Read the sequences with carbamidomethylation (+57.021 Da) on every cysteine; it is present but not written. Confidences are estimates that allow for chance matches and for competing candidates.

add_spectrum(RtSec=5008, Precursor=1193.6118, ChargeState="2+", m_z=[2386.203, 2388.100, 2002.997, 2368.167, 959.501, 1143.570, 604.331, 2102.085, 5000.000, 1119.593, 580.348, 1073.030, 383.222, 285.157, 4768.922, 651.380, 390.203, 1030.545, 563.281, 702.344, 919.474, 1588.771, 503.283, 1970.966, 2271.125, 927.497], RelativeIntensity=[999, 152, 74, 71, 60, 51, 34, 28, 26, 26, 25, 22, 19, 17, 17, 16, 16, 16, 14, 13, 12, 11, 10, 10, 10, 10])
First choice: GLNVPVAFETDVNAPAMTEAALR [90%]
Mods: none | Error: +3.9 ppm | Explained intensity: 74% | Bonds covered: 9 of 22 | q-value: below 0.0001 | Stretches of unproven order: G1-N3, P5-V6, T10-D11, V12-N13, P15-R23
Fragment matches:
y9+ 959.50
y10+ 1030.55
y15+ 1588.77
y19+ 2003.00
y20+ 2102.09
b3+ 285.16
b6+ 580.35
b7+ 651.38
b9+ 927.50
b11+ 1143.57
p+ 2386.20
Likely co-fragmented peptide: IQYGTGSLQGYVSIDTVTIGDAK/2 at m/z 1193.61, with y5+ 503.28, b5+ 563.28, y6+ 604.33, y9+ 919.47, y11+ 1119.59

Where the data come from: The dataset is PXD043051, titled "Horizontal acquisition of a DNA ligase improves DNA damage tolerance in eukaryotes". Sample species: Adineta vaga. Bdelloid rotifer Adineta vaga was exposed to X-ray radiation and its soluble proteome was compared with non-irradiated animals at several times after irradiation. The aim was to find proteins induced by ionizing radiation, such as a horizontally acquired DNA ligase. Recorded for this sample: material: whole animal soluble protein extract. The peptides come from proteins digested with trypsin. MS used: timsTOF Pro.